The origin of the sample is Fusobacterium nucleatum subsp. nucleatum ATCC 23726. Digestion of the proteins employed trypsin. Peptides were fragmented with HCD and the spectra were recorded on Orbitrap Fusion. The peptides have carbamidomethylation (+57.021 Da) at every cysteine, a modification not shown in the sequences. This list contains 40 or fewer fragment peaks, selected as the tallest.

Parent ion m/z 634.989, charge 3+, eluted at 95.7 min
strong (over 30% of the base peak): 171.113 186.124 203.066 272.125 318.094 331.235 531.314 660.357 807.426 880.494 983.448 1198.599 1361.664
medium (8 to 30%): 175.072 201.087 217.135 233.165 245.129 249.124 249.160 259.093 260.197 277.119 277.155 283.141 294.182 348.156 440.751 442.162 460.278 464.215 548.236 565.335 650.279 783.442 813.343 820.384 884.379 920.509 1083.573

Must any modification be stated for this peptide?
No modifications to list.

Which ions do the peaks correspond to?
260.197 y2 +LK, 331.235 y3 +A, 460.278 y4 +E, 531.314 y5 +A, 660.357 y6 +E, 807.426 y7 +F, 920.509 y8 +I, 1083.573 y9 +Y, 1198.599 y10 +D, 1361.664 y11 +Y, 171.113 b2 +VA, 820.384 b8, 983.448 b9 +Y, 186.124 int GK, 201.087 int EA, 249.124 int FE-CO, 249.160 int YI-CO, 272.125 int AEA, 277.119 int FE, 277.155 int YI, 348.156 int FEA, 442.162 int YDY, 464.215 int DGKY

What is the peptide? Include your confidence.
1) VAADGKYDYIFEAEALK - firm

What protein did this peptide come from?
Outer membrane protein (HMPREF0397_1767, D5REY2), residues 123 to 139.